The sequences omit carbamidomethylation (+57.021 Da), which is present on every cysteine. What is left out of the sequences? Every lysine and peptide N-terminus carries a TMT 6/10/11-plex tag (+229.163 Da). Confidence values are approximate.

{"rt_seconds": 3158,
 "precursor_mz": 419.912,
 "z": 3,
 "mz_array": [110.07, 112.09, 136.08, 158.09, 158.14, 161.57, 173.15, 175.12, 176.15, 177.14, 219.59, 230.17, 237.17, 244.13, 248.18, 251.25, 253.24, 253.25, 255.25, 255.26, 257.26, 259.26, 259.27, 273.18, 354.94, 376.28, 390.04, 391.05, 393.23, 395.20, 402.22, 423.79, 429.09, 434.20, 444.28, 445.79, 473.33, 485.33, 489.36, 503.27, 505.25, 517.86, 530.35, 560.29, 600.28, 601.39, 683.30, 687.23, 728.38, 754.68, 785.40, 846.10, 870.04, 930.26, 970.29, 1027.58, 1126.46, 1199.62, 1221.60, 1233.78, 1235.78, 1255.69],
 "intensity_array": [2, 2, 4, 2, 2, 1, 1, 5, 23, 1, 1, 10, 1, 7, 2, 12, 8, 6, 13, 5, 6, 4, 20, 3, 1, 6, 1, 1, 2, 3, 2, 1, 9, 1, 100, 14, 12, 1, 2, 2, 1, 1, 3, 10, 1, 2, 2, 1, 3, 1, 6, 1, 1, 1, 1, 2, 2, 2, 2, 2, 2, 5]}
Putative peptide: GDTGPAGPK
P(correct): 0.90
Other candidates: n/a
PTMs: only the fixed ones
Explained intensity: 16%
Cleavages seen: 7 of 8
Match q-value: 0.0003
Neutral mass: 1256.714 Da
Annotated peaks: 230.17: whole tag | 237.17: y2++ | 376.28: y1 | 402.22: b2 | 473.33: y2 | 503.27: b3 | 530.35: y3 | 560.29: b4 | 601.39: y4 | 728.38: b6 | 785.40: b7

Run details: The biological material was derived from Cyprinodon variegatus. Recorded for this sample: run type: fraction series; material: liver; sex: male; TMT mix: 5 ethinyl estradiol 100 ng/L pools and 5 solvent control (DMSO) pools; time: 7 days exposure. Digestion was done with trypsin. Mass spectrometer used: LTQ Orbitrap Elite.